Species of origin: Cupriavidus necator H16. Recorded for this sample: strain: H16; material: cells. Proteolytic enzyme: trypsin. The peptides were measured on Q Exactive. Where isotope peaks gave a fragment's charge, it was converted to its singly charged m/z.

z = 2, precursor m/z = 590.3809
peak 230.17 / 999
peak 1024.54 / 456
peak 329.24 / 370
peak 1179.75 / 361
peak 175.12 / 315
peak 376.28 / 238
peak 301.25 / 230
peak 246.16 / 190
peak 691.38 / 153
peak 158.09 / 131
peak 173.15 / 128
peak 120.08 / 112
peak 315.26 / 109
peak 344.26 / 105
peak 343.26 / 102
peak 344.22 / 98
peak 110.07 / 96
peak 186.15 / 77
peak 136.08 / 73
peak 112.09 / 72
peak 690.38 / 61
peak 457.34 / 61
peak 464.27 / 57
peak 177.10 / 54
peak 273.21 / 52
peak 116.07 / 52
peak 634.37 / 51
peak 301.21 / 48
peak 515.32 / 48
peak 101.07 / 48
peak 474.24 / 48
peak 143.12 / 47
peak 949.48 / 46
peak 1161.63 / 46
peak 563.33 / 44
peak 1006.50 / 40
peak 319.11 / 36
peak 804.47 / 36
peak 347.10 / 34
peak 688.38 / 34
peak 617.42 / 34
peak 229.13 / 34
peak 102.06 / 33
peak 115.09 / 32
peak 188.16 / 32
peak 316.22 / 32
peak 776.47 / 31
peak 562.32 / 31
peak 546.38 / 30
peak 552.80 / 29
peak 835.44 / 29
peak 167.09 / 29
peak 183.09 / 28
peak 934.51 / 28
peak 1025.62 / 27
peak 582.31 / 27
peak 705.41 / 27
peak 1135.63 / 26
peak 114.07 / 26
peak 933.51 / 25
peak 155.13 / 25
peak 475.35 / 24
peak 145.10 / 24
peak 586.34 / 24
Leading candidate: [+229.1629]-AYVAAVK[+229.1629]
Chance of being right: 0.90
Could also be: none found
Modified residues: a TMT 6/10/11-plex tag on the N-terminus and a TMT 6/10/11-plex tag on K7 | Monoisotopic mass: 1178.7429 Da | Precursor mass error: +3.7 ppm | Matched intensity: 34% | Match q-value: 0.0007 | Taxon: Cupriavidus necator
Ions assigned: 136.08 is imm. Y, 230.17 is tag ion, 273.21 is a1, 301.21 is b1, 376.28 is y1, 464.27 is b2, 475.35 is y2, 546.38 is y3, 617.42 is y4, 634.37 is b4, 705.41 is b5, 804.47 is b6, 1179.75 is prec